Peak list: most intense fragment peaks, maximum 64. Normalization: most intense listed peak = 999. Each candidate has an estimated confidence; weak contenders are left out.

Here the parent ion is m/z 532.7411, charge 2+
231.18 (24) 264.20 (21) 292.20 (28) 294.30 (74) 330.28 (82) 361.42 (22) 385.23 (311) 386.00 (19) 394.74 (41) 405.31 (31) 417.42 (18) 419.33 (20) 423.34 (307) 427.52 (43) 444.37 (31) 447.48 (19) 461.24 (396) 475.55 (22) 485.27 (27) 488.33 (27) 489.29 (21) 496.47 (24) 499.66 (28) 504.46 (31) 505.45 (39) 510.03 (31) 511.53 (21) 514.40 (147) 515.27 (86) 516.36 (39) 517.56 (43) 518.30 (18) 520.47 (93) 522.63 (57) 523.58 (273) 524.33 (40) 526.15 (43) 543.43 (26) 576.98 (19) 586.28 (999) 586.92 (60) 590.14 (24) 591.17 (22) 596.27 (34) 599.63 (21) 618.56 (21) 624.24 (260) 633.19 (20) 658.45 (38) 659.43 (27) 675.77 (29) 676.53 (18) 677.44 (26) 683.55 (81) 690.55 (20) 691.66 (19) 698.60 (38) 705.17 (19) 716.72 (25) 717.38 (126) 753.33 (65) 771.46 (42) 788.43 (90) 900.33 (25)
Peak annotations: y2 +FK 294.30, y3 +E 423.34, y4 +Y 586.28, y5 +M 717.38, y6 +A 788.43, y6^2 394.74, y3-18 405.31, b3-18 330.28, b4-18 461.24, b5-18 624.24, b6-18 753.33, b7-18 900.33, precursor-18^2 523.58
Peptide candidates: {"EFAMYEFK": 0.99}
PTMs: none
Elemental formula: C51H69N9O14S
Calculated monoisotopic mass: 1063.4685 Da
Precursor mass error: -0.8 ppm
Share of listed intensity explained: 58%
Cleavages seen: 5 of 7
Observed mass: 1063.468 Da
Order not fixed by the main ion series: E1-F2, F7-K8

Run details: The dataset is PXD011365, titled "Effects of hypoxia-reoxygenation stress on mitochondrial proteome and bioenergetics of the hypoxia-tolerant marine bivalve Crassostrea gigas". The biological material was derived from Magallana gigas. Sample details: material: gill mitochondria; extract: phosphoprotein-enriched mitochondrial proteins. The peptides come from proteins digested with trypsin. Fragment m/z values are accurate only to about 0.5.